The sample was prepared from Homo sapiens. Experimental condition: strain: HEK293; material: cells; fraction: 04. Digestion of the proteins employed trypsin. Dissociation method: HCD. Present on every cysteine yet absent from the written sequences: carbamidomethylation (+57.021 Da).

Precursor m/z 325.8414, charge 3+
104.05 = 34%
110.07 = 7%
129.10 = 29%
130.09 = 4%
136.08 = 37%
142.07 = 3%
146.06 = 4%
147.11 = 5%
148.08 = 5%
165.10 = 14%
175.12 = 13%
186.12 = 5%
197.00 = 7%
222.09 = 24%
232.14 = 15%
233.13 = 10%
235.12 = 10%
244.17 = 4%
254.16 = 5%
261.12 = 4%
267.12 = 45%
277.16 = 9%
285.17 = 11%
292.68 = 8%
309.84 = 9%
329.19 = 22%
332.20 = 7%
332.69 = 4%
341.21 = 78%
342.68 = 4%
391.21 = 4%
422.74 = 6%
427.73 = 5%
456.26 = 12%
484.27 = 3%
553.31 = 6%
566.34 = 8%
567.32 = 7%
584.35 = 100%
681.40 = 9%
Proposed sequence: MYPPRSPK (99%)
Mods: none
Precursor error: +1.6 ppm
Share of listed intensity explained: 68%
Cleavages seen: 5 of 7
From protein: Ataxin-2-like protein (ATXN2L, Q8WWM7)
Location: 444-451
Organism: Homo sapiens
Observed mass: 974.502 Da
Order not shown by the fragments: P4-S6
Assignments:
104.05  immonium M
129.10  y1-H2O
130.09  y1-NH3
136.08  immonium Y
147.11  y1
233.13  int YP-CO
244.17  y2
254.16  int PR
261.12  int YP
267.12  a2
292.68  y5++
332.20  y6-H2O++
332.69  y6-NH3++
341.21  y6++
422.74  y7++
566.34  y5-H2O
567.32  y5-NH3
584.35  y5
681.40  y6